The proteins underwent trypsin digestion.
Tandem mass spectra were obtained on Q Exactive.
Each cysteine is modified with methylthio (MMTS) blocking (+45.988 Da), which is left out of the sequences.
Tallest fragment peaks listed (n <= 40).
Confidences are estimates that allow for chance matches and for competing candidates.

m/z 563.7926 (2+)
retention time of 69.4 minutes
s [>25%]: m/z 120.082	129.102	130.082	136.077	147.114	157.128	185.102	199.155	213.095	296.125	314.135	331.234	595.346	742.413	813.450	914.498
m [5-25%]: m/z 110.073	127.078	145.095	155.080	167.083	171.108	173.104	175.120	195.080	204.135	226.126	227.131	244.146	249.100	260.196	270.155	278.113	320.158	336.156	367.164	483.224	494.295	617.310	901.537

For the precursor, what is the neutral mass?
With 1.00728 as the proton mass, (m/z − 1.00728) × 2 = 1125.571 Da.

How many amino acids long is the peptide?
The peptide has 10 residues.

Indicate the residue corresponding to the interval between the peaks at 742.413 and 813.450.
The spacing comes out at 71.037. That corresponds to alanine (A), residue mass 71.037.

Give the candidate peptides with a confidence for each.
{"DPTAFTYAIK": 0.99}

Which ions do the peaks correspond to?
- 129.102: y1-H2O+
- 120.082: immonium F
- 147.114: y1+
- 742.413: y6+
- 296.125: b3-H2O+
- 813.450: y7+
- 136.077: immonium Y
- 595.346: y5+
- 914.498: y8+
- 314.135: b3+
- 331.234: y3+
- 260.196: y2+
- 483.224: AFTY internal
- 494.295: y4+
- 336.156: TYA internal
- 367.164: b4-H2O+